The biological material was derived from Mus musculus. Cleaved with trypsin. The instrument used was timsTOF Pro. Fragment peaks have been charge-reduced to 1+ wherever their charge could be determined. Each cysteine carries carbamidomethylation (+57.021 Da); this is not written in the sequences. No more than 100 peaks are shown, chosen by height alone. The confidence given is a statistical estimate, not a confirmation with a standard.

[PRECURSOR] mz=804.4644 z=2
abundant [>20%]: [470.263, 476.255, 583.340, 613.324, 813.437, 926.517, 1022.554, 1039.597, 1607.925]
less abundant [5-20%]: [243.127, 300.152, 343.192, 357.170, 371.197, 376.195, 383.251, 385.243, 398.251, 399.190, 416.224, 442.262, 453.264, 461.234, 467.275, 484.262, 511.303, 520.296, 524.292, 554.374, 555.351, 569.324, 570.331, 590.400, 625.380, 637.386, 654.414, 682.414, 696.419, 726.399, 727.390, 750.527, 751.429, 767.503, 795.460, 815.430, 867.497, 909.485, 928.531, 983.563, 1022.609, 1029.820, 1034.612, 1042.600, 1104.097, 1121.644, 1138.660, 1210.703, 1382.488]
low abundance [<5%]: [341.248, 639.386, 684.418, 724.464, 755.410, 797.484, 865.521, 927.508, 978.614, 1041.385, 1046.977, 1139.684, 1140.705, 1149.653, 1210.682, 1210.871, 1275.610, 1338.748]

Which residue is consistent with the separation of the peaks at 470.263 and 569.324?
A gap of 99.061 fits valine (V), residue mass 99.068.

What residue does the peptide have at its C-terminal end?
The residue is arginine (R).

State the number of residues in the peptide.
Length: 15 residues.

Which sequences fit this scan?
VGLEAVLLSLHPGFR
Confidence in the match: 0.99
Lower-ranked matches: n/a

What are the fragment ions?
1039.597: y9
813.437: y7
926.517: y8
476.255: y4
470.263: b5
613.324: y5
1607.925: precursor
1022.554: y9-NH3
442.262: a5
300.152: int. GLE
1138.660: y10
726.399: y6
569.324: b6
654.414: a7
520.296: y9++
511.303: y9-H2O++
1121.644: y10-NH3
909.485: y8-NH3
795.460: precursor-H2O++
682.414: b7
1338.748: y12

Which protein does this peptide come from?
GDP-D-glucose phosphorylase 1 (Gdpgp1, Q3TLS3), residues 189 to 203.